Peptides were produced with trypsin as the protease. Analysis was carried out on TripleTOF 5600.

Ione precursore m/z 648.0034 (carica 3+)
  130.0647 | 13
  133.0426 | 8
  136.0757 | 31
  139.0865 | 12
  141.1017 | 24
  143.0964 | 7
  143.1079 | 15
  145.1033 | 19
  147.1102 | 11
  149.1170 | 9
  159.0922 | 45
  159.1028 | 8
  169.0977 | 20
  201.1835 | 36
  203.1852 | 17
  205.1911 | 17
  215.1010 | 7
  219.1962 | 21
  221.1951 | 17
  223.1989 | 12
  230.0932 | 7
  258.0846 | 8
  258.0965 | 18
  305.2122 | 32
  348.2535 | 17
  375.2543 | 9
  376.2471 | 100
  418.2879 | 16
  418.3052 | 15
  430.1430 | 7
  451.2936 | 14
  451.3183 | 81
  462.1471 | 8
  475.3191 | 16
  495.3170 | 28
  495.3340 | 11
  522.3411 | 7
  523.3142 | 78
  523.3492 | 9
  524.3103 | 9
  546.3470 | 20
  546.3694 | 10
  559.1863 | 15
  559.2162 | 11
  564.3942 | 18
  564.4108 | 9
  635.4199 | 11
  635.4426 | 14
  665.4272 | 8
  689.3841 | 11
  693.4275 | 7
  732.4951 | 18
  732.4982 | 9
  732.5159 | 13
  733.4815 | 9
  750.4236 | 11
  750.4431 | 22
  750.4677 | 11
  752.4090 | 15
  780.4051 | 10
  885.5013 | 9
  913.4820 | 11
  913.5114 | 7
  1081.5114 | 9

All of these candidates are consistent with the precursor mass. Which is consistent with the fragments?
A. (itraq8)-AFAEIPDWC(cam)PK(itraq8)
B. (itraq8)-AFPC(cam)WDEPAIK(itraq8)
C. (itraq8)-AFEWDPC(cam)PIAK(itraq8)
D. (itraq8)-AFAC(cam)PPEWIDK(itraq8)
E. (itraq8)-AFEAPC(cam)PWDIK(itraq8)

B
b and y ions matched to peaks: 3 for A, 8 for B, 5 for C, 3 for D and 4 for E.

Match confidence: good
Assignments:
m/z 133.0426: imm(C(cam))
m/z 159.0922: imm(W)
m/z 305.2122: tag ion
m/z 348.2535: a1
m/z 376.2471: b1
m/z 451.3183: y1
m/z 462.1471: internal-C(cam)WD
m/z 495.3170: a2
m/z 523.3142: b2
m/z 564.3942: y2
m/z 635.4426: y3
m/z 732.4951: y4
m/z 752.4090: a4
m/z 780.4051: b4
m/z 1081.5114: b6